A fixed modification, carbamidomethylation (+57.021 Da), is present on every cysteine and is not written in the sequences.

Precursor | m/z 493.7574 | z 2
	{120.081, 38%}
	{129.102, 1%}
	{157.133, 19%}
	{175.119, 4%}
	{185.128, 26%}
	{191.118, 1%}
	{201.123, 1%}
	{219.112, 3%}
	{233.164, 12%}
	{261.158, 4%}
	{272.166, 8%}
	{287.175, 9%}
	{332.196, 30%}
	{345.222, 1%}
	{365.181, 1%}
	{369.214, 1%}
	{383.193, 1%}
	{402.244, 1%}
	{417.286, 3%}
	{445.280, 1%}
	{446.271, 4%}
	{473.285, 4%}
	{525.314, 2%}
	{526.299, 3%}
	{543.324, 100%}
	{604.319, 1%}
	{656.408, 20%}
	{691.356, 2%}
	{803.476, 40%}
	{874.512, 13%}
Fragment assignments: 175.12 -> y1 | 365.18 -> b4-H2O | 383.19 -> b4 | 402.24 -> y3 | 473.29 -> y4 | 604.32 -> y5 | 691.36 -> y6
Sequence: [Gln->pyro-Glu]-QALSMAINR
Estimated confidence: 0.90
Chemical formula: C41H71N13O13S; Theoretical neutral mass: 985.5015 Da; Precursor mass error: -1.3 ppm; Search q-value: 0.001; Precursor neutral mass: 985.500 Da
Looks chimeric with: LAFLPTVAR (2+, m/z 494.30): 185.13 -> b2 | 332.20 -> b3 | 345.22 -> y3 | 445.28 -> b4 | 446.27 -> y4 | 543.32 -> y5 | 656.41 -> y6 | 803.48 -> y7 | 874.51 -> y8

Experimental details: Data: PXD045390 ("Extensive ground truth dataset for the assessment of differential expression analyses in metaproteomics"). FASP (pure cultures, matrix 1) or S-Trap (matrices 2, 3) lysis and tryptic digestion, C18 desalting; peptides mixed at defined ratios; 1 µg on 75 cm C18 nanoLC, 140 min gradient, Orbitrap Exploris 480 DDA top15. Proteolysis was carried out with trypsin. Instrument used: Orbitrap Exploris 480. Fragmentation used: HCD.